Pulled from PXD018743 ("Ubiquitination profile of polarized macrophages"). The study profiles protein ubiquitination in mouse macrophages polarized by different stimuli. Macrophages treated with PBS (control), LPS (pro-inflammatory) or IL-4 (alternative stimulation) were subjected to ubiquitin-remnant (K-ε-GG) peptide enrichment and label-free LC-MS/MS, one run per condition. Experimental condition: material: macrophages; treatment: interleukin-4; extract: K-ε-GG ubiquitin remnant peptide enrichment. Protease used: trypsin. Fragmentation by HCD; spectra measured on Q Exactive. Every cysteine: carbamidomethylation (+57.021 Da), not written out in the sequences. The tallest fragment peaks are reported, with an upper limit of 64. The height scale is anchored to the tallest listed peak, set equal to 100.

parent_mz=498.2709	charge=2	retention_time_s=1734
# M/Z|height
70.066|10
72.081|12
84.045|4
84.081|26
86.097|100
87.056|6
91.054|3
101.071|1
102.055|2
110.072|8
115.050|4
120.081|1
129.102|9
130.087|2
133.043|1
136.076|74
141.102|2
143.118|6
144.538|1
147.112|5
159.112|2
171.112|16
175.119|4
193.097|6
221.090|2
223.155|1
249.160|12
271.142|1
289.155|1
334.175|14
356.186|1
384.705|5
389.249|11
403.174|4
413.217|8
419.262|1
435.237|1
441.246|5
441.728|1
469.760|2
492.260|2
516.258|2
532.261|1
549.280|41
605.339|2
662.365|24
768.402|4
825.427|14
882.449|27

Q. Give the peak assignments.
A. 147.112 y1, 389.249 y2, 549.280 y3, 662.365 y4, 825.427 y5, 413.217 y5^2, 882.449 y6, 441.728 y6^2, 171.112 b2, 334.175 b3, 129.102 y1-H2O, 130.087 y1-NH3, 143.118 a2, 193.097 internal GY-CO, 221.090 internal GY, 403.174 internal CK[+114.0429], 516.258 internal ICK[+114.0429], 84.081 Imm-K-NH3, 86.097 Imm-L/I, 133.043 Imm-C(cam), 136.076 Imm-Y

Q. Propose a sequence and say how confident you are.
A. LGYICK[+114.0429]K
Probability correct: 0.99

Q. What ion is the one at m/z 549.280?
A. The ion y3 gives the peak at m/z 549.280; it corresponds to the last 3 residues (CKK), charge 1+.

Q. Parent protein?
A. Macrophage mannose receptor 1 (Mrc1, Q61830), residues 336 to 342.

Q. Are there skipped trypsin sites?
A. No missed cleavages.

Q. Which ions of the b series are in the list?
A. b2 and b3.